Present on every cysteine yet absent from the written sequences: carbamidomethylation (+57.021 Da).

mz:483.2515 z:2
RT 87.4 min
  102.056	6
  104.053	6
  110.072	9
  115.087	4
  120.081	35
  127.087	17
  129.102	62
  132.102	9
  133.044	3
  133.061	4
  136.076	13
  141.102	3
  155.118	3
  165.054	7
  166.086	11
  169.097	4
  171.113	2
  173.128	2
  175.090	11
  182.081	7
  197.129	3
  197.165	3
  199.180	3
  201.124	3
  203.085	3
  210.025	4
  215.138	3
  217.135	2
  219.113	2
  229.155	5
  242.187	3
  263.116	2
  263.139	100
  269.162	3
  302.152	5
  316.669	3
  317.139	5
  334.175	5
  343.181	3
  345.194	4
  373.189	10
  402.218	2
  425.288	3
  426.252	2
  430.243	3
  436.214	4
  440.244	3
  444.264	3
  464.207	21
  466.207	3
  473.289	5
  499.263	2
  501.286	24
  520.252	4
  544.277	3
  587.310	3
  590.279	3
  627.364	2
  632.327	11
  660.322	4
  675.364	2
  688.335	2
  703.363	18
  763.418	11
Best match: AMKLGMAPF
Estimated confidence: 99%
Competing matches: n/a
Mods: none; Formula: C44H72N10O10S2; Theoretical neutral mass: 964.4874 Da; Precursor mass error: +1.1 ppm; Cleavages seen: 6 of 8; From protein: NADH-ubiquinone oxidoreductase chain 2 (MT-ND2, P03891); Species: Homo sapiens; Measured neutral mass: 964.488 Da; Specificity: one end was not made by the enzyme
Annotated peaks:
  102.056	6 "n/a"
  104.053	6 "imm(M)"
  110.072	9 "n/a"
  115.087	4 "n/a"
  120.081	35 "imm(F)"
  127.087	17 "n/a"
  129.102	62 "n/a"
  132.102	9 "n/a"
  133.044	3 "n/a"
  133.061	4 "n/a"
  136.076	13 "n/a"
  141.102	3 "int(AP-CO)"
  155.118	3 "n/a"
  165.054	7 "n/a"
  166.086	11 "y1"
  169.097	4 "int(AP)"
  171.113	2 "int(LG)"
  173.128	2 "n/a"
  175.090	11 "a2"
  182.081	7 "n/a"
  197.129	3 "n/a"
  197.165	3 "n/a"
  199.180	3 "n/a"
  201.124	3 "n/a"
  203.085	3 "b2"
  210.025	4 "n/a"
  215.138	3 "n/a"
  217.135	2 "n/a"
  219.113	2 "n/a"
  229.155	5 "n/a"
  242.187	3 "int(KL)"
  263.116	2 "n/a"
  263.139	100 "y2"
  269.162	3 "n/a"
  302.152	5 "int(LGM)"
  316.669	3 "b6++"
  317.139	5 "n/a"
  334.175	5 "y3"
  343.181	3 "b7-H2O++"
  345.194	4 "n/a"
  373.189	10 "int(LGMA)"
  402.218	2 "n/a"
  425.288	3 "n/a"
  426.252	2 "b4-H2O"
  430.243	3 "n/a"
  436.214	4 "n/a"
  440.244	3 "n/a"
  444.264	3 "b4"
  464.207	21 "n/a"
  466.207	3 "n/a"
  473.289	5 "a5"
  499.263	2 "n/a"
  501.286	24 "b5"
  520.252	4 "n/a"
  544.277	3 "n/a"
  587.310	3 "n/a"
  590.279	3 "n/a"
  627.364	2 "n/a"
  632.327	11 "b6"
  660.322	4 "n/a"
  675.364	2 "a7"
  688.335	2 "n/a"
  703.363	18 "b7"
  763.418	11 "y7"

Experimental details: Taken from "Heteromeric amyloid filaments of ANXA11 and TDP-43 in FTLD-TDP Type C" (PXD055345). Species sampled: Homo sapiens. Conditions of this sample: material: prefrontal cortex, sarkosyl-insoluble filament extract; clinical group: FTLD-TDP type C; extract: sarkosyl-insoluble, chymotrypsin digest; fraction: 3. Digestion protease: chymotrypsin. Setup: Q Exactive Plus, HCD.